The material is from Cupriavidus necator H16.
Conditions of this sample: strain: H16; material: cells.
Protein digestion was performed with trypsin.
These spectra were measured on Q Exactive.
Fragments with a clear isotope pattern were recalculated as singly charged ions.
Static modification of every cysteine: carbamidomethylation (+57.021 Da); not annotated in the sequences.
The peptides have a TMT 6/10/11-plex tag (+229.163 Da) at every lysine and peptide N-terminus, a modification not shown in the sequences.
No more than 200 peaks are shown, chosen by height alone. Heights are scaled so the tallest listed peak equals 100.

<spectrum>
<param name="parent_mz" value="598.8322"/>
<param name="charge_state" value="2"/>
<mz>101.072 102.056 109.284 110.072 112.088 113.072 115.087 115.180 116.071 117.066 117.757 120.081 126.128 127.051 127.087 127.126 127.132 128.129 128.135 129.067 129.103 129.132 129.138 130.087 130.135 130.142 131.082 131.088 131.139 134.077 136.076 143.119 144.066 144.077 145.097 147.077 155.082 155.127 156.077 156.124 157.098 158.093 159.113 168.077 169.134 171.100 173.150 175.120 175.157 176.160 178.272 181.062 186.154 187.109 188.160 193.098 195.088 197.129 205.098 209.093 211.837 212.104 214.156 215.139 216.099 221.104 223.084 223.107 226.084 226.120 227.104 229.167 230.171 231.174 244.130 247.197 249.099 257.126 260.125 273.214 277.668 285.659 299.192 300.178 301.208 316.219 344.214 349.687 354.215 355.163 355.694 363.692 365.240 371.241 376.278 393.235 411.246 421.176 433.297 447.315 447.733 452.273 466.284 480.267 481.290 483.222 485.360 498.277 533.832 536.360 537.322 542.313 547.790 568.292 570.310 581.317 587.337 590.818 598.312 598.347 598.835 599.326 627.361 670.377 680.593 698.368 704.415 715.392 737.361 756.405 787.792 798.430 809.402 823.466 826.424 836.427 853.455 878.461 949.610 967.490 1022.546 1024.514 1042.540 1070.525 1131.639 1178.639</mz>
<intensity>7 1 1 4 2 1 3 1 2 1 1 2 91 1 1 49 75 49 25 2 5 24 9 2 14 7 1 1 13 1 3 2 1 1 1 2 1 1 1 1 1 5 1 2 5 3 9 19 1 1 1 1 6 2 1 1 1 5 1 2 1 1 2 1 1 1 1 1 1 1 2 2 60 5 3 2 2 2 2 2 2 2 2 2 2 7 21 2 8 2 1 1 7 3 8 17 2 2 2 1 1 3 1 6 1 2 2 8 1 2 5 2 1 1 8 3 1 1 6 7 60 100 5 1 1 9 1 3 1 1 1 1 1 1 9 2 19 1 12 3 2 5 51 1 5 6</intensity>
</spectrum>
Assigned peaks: Imm-Q (101.072); Imm-E (102.056); Imm-R-NH3 (112.088); tag reporter (126.128); tag reporter (127.126); tag reporter (127.132); tag reporter (128.129); tag reporter (128.135); tag reporter (129.132); tag reporter (129.138); tag reporter (130.135); tag reporter (130.142); tag reporter (131.139); y1-NH3 (158.093); y1 (175.120); cleaved tag (230.171); cleaved tag 13C (231.174); a1 (316.219); b1 (344.214); y3-NH3 (354.215); PEQ internal (355.163); y3 (371.241); y4-H2O (481.290); PEQQ internal (483.222); a3 (542.313); b3 (570.310); parent^2 (598.835); y5 (627.361); a4 (670.377); b4 (698.368); y6 (756.405); a5 (798.430); b5-NH3 (809.402); b5 (826.424); y7-NH3 (836.427); y7 (853.455); b7 (1022.546)
Candidate: NPEQQPVR, confident, 99%
Modifications: only the fixed ones | Mass error: -1.2 ppm | Intensity explained: 60% | Species: Cupriavidus necator | Observed mass: 1195.650 Da | Residues the ladder does not order: P6-V7